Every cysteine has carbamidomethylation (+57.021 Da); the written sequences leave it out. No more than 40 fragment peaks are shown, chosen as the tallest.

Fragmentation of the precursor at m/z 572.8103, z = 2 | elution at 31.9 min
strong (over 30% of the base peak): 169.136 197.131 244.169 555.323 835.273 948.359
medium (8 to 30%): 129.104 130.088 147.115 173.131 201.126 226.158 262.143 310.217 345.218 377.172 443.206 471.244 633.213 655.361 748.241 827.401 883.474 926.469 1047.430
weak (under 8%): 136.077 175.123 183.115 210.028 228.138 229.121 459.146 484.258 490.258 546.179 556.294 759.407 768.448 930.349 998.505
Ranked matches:
* GRNDLVIDDK | confident
Chemical formula: C47H81N15O18 | Monoisotopic mass: 1143.5884 Da | Explained intensity: 20% | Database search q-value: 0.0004 | Order taken from the database: G1-D4
Peak assignments:
y1-H2O	129.104
y1-NH3	130.088
y1	147.115
y2	262.143
y3	377.172
b4	443.206
y4	490.258
b5	556.294
b6	655.361
b7	768.448
b8	883.474
b9	998.505

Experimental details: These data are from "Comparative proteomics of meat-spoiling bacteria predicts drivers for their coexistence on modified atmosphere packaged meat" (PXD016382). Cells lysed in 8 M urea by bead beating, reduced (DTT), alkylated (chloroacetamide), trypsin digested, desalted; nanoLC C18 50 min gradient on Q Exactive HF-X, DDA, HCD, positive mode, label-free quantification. Experimental condition: material: bacterial cells; medium: meat simulation medium; time: exponential growth phase. enzyme=trypsin. Spectra were recorded on Q Exactive HF-X using HCD fragmentation.